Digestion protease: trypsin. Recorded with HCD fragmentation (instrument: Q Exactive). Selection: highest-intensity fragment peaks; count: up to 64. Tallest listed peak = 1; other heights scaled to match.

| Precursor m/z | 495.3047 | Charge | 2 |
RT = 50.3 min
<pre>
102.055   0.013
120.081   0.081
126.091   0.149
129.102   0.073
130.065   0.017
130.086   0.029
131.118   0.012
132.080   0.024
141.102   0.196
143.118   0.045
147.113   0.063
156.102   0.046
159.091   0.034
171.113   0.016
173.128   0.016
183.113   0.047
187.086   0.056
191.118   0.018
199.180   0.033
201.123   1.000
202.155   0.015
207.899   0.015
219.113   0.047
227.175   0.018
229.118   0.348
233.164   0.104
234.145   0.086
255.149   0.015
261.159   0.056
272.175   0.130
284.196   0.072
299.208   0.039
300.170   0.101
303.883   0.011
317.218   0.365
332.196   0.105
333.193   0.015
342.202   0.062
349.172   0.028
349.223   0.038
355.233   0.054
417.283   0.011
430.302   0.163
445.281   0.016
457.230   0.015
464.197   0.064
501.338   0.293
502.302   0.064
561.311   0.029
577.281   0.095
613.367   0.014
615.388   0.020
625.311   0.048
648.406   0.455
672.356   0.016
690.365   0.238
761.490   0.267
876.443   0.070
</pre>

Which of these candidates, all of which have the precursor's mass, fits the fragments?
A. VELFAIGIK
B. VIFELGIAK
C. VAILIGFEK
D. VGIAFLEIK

VELFAIGIK, option A.

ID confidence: firm
Fragment ions: 102.055: imm. E, 120.081: imm. F, 129.102: y1-H2O, 130.086: y1-NH3, 143.118: internal-IG-CO, 147.113: y1, 171.113: internal-IG, 191.118: internal-FA-CO, 201.123: a2, 219.113: internal-FA, 229.118: b2, 233.164: internal-LF-CO, 261.159: internal-LF, 284.196: internal-IGI, 299.208: y3-H2O, 317.218: y3, 332.196: internal-LFA, 342.202: b3, 355.233: internal-AIGI, 430.302: y4, 445.281: internal-LFAI, 501.338: y5, 648.406: y6, 761.490: y7